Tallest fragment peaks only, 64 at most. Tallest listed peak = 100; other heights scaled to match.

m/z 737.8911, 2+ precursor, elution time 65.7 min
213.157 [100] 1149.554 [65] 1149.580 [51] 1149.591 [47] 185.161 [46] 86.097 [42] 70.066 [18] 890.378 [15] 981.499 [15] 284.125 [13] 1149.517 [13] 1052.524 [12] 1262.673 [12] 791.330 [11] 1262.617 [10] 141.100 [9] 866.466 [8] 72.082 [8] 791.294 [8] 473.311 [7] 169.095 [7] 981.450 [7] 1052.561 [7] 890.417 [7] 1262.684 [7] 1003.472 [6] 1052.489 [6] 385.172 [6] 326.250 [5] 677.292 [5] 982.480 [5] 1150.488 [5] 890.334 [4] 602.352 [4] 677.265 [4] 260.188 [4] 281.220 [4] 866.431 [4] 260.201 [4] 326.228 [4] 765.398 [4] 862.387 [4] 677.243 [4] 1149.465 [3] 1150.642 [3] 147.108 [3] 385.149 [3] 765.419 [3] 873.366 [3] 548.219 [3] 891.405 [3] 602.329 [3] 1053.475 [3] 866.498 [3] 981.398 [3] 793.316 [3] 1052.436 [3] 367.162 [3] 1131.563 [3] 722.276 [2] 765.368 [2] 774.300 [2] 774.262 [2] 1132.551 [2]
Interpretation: VIIPADTYENVIK
Conf.: very high
Also possible: none
PTMs: none
Chemical formula: C68H111N15O21
Calculated monoisotopic mass: 1473.8079 Da
Intensity explained: 55%
Measured neutral mass: 1473.768 Da
Order taken from the database: V1-I2, N10-V11, I12-K13
Marked peaks: 260.201 = y2, 473.311 = y4, 602.352 = y5, 765.419 = y6, 866.466 = y7, 981.499 = y8, 1052.524 = y9, 1149.580 = y10, 1262.673 = y11, 213.157 = b2, 326.250 = b3, 1131.563 = y10-H2O, 1132.551 = y10-NH3, 185.161 = a2, 141.100 = internal PA-CO, 169.095 = internal PA, 284.125 = internal PAD, 385.172 = internal PADT, 70.066 = imm. P, 72.082 = imm. V, 86.097 = imm. L/I

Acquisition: Conditions of this sample: organism: Lactobacillus reuteri; strain: ATCC 23272; material: cell pellet; time: 60 h growth; medium: MRS broth, anaerobic. Proteins were proteolysed with trypsin. Note that the instrument was TripleTOF 5600.